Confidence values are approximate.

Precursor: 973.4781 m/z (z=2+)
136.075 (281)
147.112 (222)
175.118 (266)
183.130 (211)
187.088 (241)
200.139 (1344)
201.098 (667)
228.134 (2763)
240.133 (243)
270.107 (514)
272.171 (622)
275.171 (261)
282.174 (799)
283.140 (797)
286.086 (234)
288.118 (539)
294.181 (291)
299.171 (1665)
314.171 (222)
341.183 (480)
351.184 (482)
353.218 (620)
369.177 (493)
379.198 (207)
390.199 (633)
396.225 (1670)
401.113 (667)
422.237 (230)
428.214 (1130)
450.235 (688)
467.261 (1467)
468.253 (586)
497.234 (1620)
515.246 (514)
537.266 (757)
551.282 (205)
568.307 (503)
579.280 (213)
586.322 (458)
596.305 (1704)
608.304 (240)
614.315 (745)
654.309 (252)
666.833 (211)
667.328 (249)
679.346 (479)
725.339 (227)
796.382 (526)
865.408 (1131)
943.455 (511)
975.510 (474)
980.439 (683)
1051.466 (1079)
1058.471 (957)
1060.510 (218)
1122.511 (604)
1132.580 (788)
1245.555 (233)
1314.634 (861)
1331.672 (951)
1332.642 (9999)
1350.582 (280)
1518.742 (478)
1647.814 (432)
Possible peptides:
  NLAESVPLAADGEAAFN[+0.9840]GAK (confidence 0.98)
Monoisotopic mass: 1944.9429 Da; Backbone bonds with an ion: 15 of 19; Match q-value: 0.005; Stretches of unproven order: N1-L2, P7-L8, G12-E13, G18-A19
Peaks accounted for:
y1	147.11
a2	200.14
b2	228.13
internal AES-H2O	270.11
y3	275.17
internal AES	288.12
b3	299.17
internal LAE	314.17
internal PLAA	353.22
y4	390.20
b4	428.21
b5-H2O	497.23
b5	515.25
y5	537.27
a6	586.32
b6-H2O	596.31
y6	608.30
b6	614.32
y14++	666.83
y7	679.35
y9	865.41
y10	980.44
y11	1051.47
y12	1122.51
y14-H2O	1314.63
y14	1332.64
y16	1518.74

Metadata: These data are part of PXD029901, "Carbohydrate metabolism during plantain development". Species of origin: Musa AAB Group. Sample conditions: material: fruit pulp; extract: phenol extraction, ammonium acetate precipitation, tryptic digest. The digesting enzyme was trypsin. Instrument for these spectra: Q Exactive.